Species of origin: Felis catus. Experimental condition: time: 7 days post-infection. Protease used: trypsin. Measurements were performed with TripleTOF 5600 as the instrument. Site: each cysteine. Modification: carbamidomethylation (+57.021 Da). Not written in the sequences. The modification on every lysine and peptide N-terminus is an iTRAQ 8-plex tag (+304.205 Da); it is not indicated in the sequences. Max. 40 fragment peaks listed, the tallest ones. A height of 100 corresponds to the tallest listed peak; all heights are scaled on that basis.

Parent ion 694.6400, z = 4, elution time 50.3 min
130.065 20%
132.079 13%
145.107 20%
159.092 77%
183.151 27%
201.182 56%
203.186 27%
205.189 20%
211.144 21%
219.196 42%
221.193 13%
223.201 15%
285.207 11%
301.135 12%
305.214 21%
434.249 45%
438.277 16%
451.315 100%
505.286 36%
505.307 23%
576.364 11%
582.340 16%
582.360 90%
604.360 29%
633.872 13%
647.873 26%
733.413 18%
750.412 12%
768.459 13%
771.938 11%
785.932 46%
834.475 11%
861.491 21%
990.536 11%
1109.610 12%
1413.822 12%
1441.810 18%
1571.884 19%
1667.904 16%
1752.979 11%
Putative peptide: EAVEKEFEPLLNWMK (0.99)
PTMs: only the fixed ones; Share of listed intensity explained: 59%; Bond coverage: 10 of 14; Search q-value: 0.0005; Protein match: Histidine kinase/HSP90-like ATPase domain-containing protein (HSP90B1, A0ABI7Y6C6); Protein positions: 609-623; Organism: Felis catus; Order not shown by the fragments: K5-E6, L10-W13
Peaks accounted for:
130.065 20% none
132.079 13% none
145.107 20% none
159.092 77% Imm-W
183.151 27% int PL-28
201.182 56% none
203.186 27% none
205.189 20% none
211.144 21% int PL
219.196 42% none
221.193 13% none
223.201 15% none
285.207 11% none
301.135 12% none
305.214 21% whole tag
434.249 45% b1
438.277 16% none
451.315 100% y1
505.286 36% b2
505.307 23% none
576.364 11% a3
582.340 16% none
582.360 90% y2
604.360 29% b3
633.872 13% none
647.873 26% b6(2+)
733.413 18% b4
750.412 12% none
768.459 13% none
771.938 11% none
785.932 46% b8(2+)
834.475 11% b9(2+)
861.491 21% none
990.536 11% none
1109.610 12% none
1413.822 12% a7
1441.810 18% b7
1571.884 19% none
1667.904 16% b9
1752.979 11% none